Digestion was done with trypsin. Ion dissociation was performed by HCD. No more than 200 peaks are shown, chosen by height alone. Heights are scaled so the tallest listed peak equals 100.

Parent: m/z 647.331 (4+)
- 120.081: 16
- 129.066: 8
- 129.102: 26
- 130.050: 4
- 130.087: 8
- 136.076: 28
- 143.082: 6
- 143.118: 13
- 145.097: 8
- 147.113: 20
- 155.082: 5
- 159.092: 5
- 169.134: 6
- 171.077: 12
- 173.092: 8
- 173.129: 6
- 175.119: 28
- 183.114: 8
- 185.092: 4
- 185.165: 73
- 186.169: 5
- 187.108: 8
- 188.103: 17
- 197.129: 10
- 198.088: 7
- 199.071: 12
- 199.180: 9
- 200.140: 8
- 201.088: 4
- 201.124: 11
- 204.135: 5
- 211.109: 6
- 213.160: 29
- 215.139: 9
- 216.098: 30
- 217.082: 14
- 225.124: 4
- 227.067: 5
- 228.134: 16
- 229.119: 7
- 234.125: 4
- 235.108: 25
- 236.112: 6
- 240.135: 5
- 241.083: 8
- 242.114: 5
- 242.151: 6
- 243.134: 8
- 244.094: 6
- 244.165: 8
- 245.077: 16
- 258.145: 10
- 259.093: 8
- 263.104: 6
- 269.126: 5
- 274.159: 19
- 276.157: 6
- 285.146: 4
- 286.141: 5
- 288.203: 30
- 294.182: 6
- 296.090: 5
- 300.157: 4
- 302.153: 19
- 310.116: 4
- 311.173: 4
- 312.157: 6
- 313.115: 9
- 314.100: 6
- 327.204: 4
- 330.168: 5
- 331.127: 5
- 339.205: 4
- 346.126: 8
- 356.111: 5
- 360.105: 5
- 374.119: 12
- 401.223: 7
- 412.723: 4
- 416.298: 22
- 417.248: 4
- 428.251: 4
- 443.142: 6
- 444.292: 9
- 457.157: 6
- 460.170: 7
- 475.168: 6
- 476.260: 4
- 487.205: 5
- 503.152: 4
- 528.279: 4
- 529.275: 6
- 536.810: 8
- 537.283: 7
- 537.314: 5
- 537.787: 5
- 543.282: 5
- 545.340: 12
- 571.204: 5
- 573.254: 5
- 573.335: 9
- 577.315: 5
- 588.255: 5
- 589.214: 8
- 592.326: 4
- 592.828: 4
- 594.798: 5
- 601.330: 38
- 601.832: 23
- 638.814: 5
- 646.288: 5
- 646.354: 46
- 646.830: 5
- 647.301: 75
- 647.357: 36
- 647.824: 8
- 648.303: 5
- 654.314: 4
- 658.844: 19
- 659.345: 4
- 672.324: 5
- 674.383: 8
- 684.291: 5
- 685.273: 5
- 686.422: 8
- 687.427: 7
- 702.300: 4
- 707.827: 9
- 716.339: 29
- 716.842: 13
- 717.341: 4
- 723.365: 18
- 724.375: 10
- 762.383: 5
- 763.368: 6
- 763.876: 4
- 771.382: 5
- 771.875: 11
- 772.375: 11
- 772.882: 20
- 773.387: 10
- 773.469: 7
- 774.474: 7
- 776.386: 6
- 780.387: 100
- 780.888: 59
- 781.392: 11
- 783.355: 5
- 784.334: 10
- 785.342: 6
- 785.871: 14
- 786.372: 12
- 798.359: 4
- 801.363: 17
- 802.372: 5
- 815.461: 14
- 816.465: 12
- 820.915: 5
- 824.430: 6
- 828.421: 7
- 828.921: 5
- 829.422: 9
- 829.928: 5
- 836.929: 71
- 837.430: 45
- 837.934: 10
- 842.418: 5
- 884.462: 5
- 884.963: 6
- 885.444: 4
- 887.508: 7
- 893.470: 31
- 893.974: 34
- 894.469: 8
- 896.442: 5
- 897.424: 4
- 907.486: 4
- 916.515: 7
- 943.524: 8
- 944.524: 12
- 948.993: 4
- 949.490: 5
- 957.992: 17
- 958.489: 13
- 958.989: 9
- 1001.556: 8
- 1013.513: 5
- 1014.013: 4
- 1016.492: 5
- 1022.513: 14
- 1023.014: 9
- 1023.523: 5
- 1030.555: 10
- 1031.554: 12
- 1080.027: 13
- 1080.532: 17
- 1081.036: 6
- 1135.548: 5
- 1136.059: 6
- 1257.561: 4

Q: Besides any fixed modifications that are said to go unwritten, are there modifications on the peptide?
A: Nope.

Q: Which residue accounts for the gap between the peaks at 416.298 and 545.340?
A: Difference 129.042, in line with glutamate (E) (residue mass 129.043).

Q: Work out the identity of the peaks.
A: 147.11 y1 +K, 416.30 y3 +LR, 545.34 y4 +E, 674.38 y5 +E, 916.52 y7 +EL, 536.81 y8(2+) +R, 601.33 y9(2+) +E, 401.22 y9(3+), 658.84 y10(2+) +D, 723.37 y11(2+) +E, 780.39 y12(2+) +N, 836.93 y13(2+) +I, 893.47 y14(2+) +L, 957.99 y15(2+) +E, 1022.51 y16(2+) +E, 1080.03 y17(2+) +D, 213.16 b2 +VL, 327.20 b3 +N, 428.25 b4 +T, 543.28 b5 +D, 672.32 b6 +E, 801.36 b7 +E, 129.10 y1-H2O, 130.09 y1-NH3, 200.14 y3-NH3(2+), 592.33 y9-H2O(2+), 771.38 y12-H2O(2+), 771.88 y12-NH3(2+), 828.42 y13-NH3(2+), 884.46 y14-H2O(2+), 884.96 y14-NH3(2+), 948.99 y15-H2O(2+), 1013.51 y16-H2O(2+), 654.31 b6-H2O, 783.36 b7-H2O, 784.33 b7-NH3, 896.44 b8-H2O, 897.42 b8-NH3, 185.17 a2, 188.10 int. NT-CO, 198.09 int. NT-H2O, 199.07 int. TD-H2O, 215.14 int. EL-CO, 216.10 int. NT, 217.08 int. TD, 225.12 int. EL-H2O, 227.07 int. DE-H2O, 228.13 int. LN, 241.08 int. EE-H2O, 243.13 int. EL, 244.09 int. NE, 245.08 int. DE, 259.09 int. EE, 313.12 int. NTD-H2O, 331.13 int. NTD, 346.13 int. TDE, 356.11 int. DEE-H2O, 374.12 int. DEE, 460.17 int. NTDE, 475.17 int. TDEE, 487.21 int. DEEL, 528.28 int. EREL, 186.17 a2 iso1, 537.31 y8(2+) iso1, 592.83 y9-H2O(2+) iso1, 601.83 y9(2+) iso1, 659.35 y10(2+) iso1, 772.38 y12-NH3(2+) iso1, 772.88 y12-NH3(2+) iso2, 773.39 y12-NH3(2+) iso3, 780.89 y12(2+) iso1, 781.39 y12(2+) iso2, 785.34 b7-NH3 iso1, 802.37 b7 iso1, 828.92 y13-NH3(2+) iso1, 829.42 y13-NH3(2+) iso2, 829.93 y13-NH3(2+) iso3, 837.43 y13(2+) iso1, 837.93 y13(2+) iso2, 893.97 y14(2+) iso1, 894.47 y14(2+) iso2, 949.49 y15-H2O(2+) iso1, 958.49 y15(2+) iso1, 958.99 y15(2+) iso2, 1014.01 y16-H2O(2+) iso1, 1023.01 y16(2+) iso1, 1023.52 y16(2+) iso2, 1080.53 y17(2+) iso1, 1081.04 y17(2+) iso2

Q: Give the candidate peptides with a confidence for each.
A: VLNTDEELINEDERELEELRK
How sure: 99%

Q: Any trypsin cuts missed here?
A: missed=2; after R14 and R20.